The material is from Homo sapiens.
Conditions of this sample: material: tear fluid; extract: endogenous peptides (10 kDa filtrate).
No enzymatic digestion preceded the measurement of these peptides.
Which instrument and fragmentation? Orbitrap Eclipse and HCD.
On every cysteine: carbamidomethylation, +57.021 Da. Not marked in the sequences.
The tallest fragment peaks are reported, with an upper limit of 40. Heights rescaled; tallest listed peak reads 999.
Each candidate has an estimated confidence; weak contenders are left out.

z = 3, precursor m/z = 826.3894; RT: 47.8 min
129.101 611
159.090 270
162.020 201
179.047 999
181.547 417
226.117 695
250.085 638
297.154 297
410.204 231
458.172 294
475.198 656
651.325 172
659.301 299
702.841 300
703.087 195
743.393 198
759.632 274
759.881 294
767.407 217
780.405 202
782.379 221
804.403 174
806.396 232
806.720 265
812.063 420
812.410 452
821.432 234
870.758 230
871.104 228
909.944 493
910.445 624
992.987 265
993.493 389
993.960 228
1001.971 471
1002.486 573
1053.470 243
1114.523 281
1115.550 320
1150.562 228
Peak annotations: 159.090: imm W; 179.047: y1; 250.085: y2; 297.154: PQA internal; 410.204: QPSP internal; 458.172: y4-NH3; 475.198: y4; 702.841: b12-H2O^2; 780.405: b13^2; 909.944: b15^2; 910.445: b15^2+i; 992.987: b17-H2O^2; 993.493: b17-H2O^2+i; 1001.971: b17^2; 1053.470: b9; 1114.523: b19^2
Assignment: KGMTSSQWFKIQHMQPSPQAC
Probability correct: 0.90
Alternatives: n/a
PTMs: only the fixed ones | Formula: C107H165N31O31S3 | Error: +0.6 ppm | Explained intensity: 47% | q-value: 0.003 | Source protein: Ribonuclease 7 (RNASE7, Q9H1E1) | Residues: 31-51 | Species: Homo sapiens | Order not shown by the fragments: K1-F9, K10-H13, M14-Q15, P16-S17, P18-Q19